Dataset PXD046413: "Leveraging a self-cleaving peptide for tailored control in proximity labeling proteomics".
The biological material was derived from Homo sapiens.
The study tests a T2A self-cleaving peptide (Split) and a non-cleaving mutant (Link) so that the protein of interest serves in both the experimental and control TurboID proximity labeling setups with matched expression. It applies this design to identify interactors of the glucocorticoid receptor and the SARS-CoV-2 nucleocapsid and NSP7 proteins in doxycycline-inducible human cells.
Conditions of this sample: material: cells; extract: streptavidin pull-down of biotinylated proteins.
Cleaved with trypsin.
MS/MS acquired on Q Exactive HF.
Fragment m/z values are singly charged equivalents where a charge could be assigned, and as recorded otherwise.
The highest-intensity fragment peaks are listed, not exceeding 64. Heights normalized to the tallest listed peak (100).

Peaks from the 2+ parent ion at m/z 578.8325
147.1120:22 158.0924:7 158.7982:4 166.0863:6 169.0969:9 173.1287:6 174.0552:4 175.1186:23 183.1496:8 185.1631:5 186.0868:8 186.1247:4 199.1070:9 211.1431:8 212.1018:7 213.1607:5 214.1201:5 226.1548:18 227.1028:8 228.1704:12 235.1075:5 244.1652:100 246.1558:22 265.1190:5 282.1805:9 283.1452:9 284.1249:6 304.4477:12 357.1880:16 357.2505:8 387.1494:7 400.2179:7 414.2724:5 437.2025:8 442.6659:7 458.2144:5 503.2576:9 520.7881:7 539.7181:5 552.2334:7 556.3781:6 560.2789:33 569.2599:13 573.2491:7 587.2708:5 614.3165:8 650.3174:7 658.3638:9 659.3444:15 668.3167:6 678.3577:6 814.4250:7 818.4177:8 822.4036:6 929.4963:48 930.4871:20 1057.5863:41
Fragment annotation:
y1 +K 147.1120
y2 +P 244.1652
y3 +L 357.2505
y9 929.4963
y10 +K 1057.5863
b2 +VK 228.1704
b4 +GD 400.2179
b6 +VD 614.3165
b7++ +V 357.1880
y2-H2O 226.1548
y10-NH3++ 520.7881
b2-NH3 211.1431
KG internal 186.1247
GDVD internal 387.1494
Best hit: VKGDVDVSLPK, near certain, 99%
Molecular formula: C51H89N13O17 | Calculated monoisotopic mass: 1155.6499 Da | Explained intensity: 45% | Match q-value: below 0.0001 | Observed mass: 1155.650 Da | Stretches of unproven order: G3-D4, V5-D6